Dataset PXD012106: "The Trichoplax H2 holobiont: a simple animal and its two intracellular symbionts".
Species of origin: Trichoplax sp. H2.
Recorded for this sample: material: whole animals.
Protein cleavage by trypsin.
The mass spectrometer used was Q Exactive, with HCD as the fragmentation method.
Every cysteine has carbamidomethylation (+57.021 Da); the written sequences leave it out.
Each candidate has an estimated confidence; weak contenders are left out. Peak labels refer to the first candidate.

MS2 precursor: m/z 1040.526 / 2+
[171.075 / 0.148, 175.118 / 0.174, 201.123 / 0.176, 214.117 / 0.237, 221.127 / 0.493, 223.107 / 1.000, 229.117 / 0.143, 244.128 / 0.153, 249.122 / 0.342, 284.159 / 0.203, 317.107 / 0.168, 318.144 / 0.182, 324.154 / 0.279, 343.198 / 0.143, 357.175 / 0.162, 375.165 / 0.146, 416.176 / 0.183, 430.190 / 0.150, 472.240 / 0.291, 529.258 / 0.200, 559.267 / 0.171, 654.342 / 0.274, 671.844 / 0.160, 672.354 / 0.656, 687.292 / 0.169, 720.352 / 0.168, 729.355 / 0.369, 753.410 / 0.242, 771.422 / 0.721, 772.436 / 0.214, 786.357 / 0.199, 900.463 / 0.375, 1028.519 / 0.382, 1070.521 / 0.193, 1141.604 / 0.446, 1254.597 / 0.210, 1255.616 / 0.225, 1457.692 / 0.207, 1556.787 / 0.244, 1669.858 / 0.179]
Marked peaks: 201.123 is int(SI), 221.127 is int(TF-28), 223.107 is y2, 229.117 is int(VE), 244.128 is b2, 249.122 is int(TF), 317.107 is int(NSD), 324.154 is y3, 343.198 is b3, 357.175 is int(VEQ), 416.176 is int(NSDV), 430.190 is int(LNSD), 472.240 is b4, 559.267 is b5, 654.342 is b6-18, 671.844 is b12(2+), 672.354 is b6, 720.352 is y7-18, 729.355 is b13(2+), 753.410 is b7-18, 771.422 is b7, 900.463 is b8, 1028.519 is b9, 1141.604 is b10, 1457.692 is b13, 1556.787 is b14, 1669.858 is b15
Ranking:
  KDVESIVEQLNSDVLSTFG 0.99
Cleavages seen: 15 of 18; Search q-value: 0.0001